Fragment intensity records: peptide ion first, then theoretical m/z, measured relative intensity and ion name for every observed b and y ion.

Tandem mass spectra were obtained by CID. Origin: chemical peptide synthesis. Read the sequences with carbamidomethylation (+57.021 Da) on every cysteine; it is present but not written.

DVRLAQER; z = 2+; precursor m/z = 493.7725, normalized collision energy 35
175.119 2 y1
215.103 1 b2
252.132 1 y4++
304.162 1 y2
308.674 1 y5++
371.204 1 b3
386.725 2 y6++
406.717 1 b7++
432.220 1 y3
436.259 100 y7++
484.288 2 b4
503.257 1 y4
555.325 1 b5
616.341 3 y5
683.383 1 b6
812.426 4 b7

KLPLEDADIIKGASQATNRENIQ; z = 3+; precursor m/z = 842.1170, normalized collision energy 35
242.186 1 b2
260.160 1 y2
330.177 1 y5++
339.239 1 b3
374.203 1 y3
384.219 1 b7++
387.199 1 y6++
441.732 1 b8++
452.323 1 b4
473.241 1 y8++
498.274 1 b9++
503.246 1 y4
537.270 1 y9++
581.366 2 b5
616.305 1 y11++
618.864 1 b11++
644.816 2 y12++
647.374 1 b12++
659.347 1 y5
682.893 1 b13++
696.393 3 b6
708.863 4 y13++
726.409 2 b14++
765.405 2 y14++
767.430 2 b7
773.390 2 y6
790.438 1 b15++
821.947 8 y15++
874.438 4 y7
876.481 1 b17++
879.461 3 y16++
882.457 4 b8
914.979 10 y17++
933.502 1 b18++
945.475 4 y8
972.493 8 y18++
995.541 3 b9
1011.553 1 b19++
1037.014 11 y19++
1073.533 3 y9
1076.074 2 b20++
1093.556 4 y20++
1108.625 6 b10
1133.095 10 b21++
1142.082 100 y21++
1160.565 3 y10
1189.637 18 b22++
1198.624 11 y22++
1231.603 1 y11
1236.720 1 b11
1288.624 4 y12
1293.741 1 b12
1364.778 1 b13
1416.719 1 y13
1451.810 1 b14
1529.803 1 y14
1642.887 1 y15
1828.951 1 y17
1943.978 1 y18

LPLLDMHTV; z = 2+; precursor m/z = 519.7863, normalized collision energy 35
211.144 13 b2
219.134 6 y2
244.120 1 y4++
324.228 14 b3
356.193 4 y3
358.176 1 y6++
410.723 5 b7++
414.718 8 y7++
437.312 8 b4
461.247 45 b8++
463.244 100 y8++
487.233 16 y4
552.339 16 b5
602.260 22 y5
683.380 2 b6
715.344 23 y6
820.439 12 b7
828.428 28 y7
921.486 2 b8
925.481 8 y8

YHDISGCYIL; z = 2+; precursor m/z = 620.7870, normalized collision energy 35
245.186 5 y2
301.130 1 b2
337.151 1 b6++
408.249 2 y3
416.156 1 b3
417.166 1 b7++
498.698 22 b8++
529.241 6 b4
539.255 1 y9++
555.240 100 b9++
568.280 1 y4
625.301 1 y5
673.294 1 b6
712.333 3 y6
825.417 1 y7
833.325 8 b7
940.444 1 y8
996.388 33 b8
1077.503 1 y9
1109.472 9 b9

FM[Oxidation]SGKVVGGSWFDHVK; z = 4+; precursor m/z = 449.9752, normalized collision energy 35
128.418 1 y3+++
147.113 4 y1
192.124 3 y3++
246.181 4 y2
284.133 5 b5++
295.111 12 b2
323.171 14 y5++
325.828 2 y8+++
333.668 8 b6++
377.858 12 y10+++
382.143 3 b3
383.202 20 b7++
383.240 20 y3
410.880 12 y11+++
411.713 8 b8++
416.211 8 y6++
439.165 10 b4
440.223 5 b9++
453.579 1 y12+++
459.727 6 y7++
472.586 5 y13+++
483.739 7 b10++
488.238 10 y8++
498.267 26 y4
501.597 100 y14+++
516.749 95 y9++
517.906 20 b14+++
550.929 46 b15+++
566.283 45 y10++
567.260 26 b5
576.779 47 b11++
615.817 7 y11++
645.336 27 y5
650.313 2 b12++
666.328 12 b6
679.864 2 y12++
707.827 1 b13++
708.375 3 y13++
765.396 1 b7
776.356 3 b14++
822.418 1 b8
825.409 1 y15++
825.890 1 b15++
831.415 4 y6
879.439 1 b9
918.447 1 y7
966.471 2 b10
975.468 1 y8
1032.490 1 y9
1152.551 1 b11

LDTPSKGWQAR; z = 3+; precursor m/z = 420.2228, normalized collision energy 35
175.119 2 y1
187.611 1 y3++
229.118 30 b2
246.156 3 y2
280.651 1 y4++
309.161 2 y5++
321.676 2 b6++
330.166 17 b3
373.209 2 y6++
374.215 8 y3
416.725 1 y7++
427.219 1 b4
465.251 64 y8++
507.256 10 b9++
515.775 100 y9++
560.294 2 y4
573.289 39 y10++
617.315 3 y5
642.346 1 b6
699.367 1 b7
745.410 1 y6
832.442 1 y7
885.446 1 b8

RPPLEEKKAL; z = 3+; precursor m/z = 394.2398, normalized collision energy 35
127.584 1 b2++
132.102 9 y1
166.121 1 y3++
176.111 13 b3++
203.139 5 y2
230.168 11 y4++
232.653 1 b4++
254.161 83 b2
294.689 50 y5++
297.174 4 b5++
331.234 14 y3
351.214 9 b3
359.211 5 y6++
361.695 4 b6++
415.753 1 y7++
425.743 1 b7++
459.329 19 y4
464.279 100 y8++
464.298 100 b4
489.790 46 b8++
512.805 30 y9++
525.309 45 b9++
588.372 22 y5
593.341 84 b5
717.414 18 y6
722.383 15 b6
830.498 2 y7
850.478 13 b7
927.551 1 y8
1024.604 1 y9

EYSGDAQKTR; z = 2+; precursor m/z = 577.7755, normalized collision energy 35
175.119 16 y1
276.167 33 y2
293.113 8 b2
302.182 12 y5++
388.206 16 y7++
404.262 35 y3
431.723 98 y8++
440.196 8 b8++
490.720 30 b9++
513.254 100 y9++
532.320 62 y4
552.194 34 b5
603.357 85 y5
718.384 9 y6
751.289 10 b7
775.406 54 y7
862.438 69 y8
879.384 5 b8
980.432 17 b9
1025.501 1 y9

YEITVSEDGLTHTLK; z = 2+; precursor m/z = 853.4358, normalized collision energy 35
260.197 1 y2
293.113 14 b2
361.245 4 y3
406.197 4 b3
442.745 1 y8++
498.303 6 y4
507.245 5 b4
507.267 5 y9++
599.351 10 y5
600.317 3 y11++
606.313 6 b5
650.841 10 y12++
673.317 1 b12++
693.345 1 b6
707.383 27 y13++
712.435 3 y6
723.841 1 b13++
769.457 26 y7
780.383 1 b14++
822.388 6 b7
884.484 17 y8
937.415 7 b8
994.436 1 b9
1013.526 18 y9
1100.558 100 y10
1107.520 2 b10
1199.627 23 y11
1208.568 1 b11
1300.674 25 y12
1345.627 5 b12
1413.758 5 y13
1446.675 3 b13
1542.801 1 y14
1559.759 6 b14

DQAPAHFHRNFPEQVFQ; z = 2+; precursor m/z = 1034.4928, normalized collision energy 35
294.145 1 y2
315.130 1 b3
393.213 1 y3
412.183 1 b4
483.220 1 b5
521.272 3 y4
620.279 8 b6
650.314 1 y5
651.323 1 y10++
661.313 5 b11++
709.839 1 b12++
724.857 1 y11++
747.367 26 y6
767.347 13 b7
774.361 13 b13++
793.387 11 y12++
828.905 1 y13++
838.390 66 b14++
877.432 63 y14++
887.924 46 b15++
894.436 9 y7
904.406 32 b8
912.950 37 y15++
961.458 100 b16++
1008.479 10 y8
1060.507 8 b9
1164.580 20 y9
1174.550 8 b10
1301.639 25 y10
1321.619 44 b11
1418.671 2 b12
1448.707 16 y11
1547.714 6 b13
1585.766 4 y12
1656.803 1 y13
1675.772 1 b14
1753.856 3 y14
1774.841 1 b15
1824.893 1 y15
1921.909 1 b16

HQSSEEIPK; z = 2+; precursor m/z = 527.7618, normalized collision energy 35
244.166 66 y2
266.125 30 b2
285.119 3 b5++
308.171 2 y5++
353.157 6 b3
357.250 18 y3
395.203 4 y7++
406.183 11 b7++
440.189 27 b4
454.709 8 b8++
459.232 13 y8++
486.292 23 y4
569.231 25 b5
615.335 3 y5
698.274 26 b6
702.367 10 y6
789.399 82 y7
811.358 100 b7
908.411 17 b8
917.457 46 y8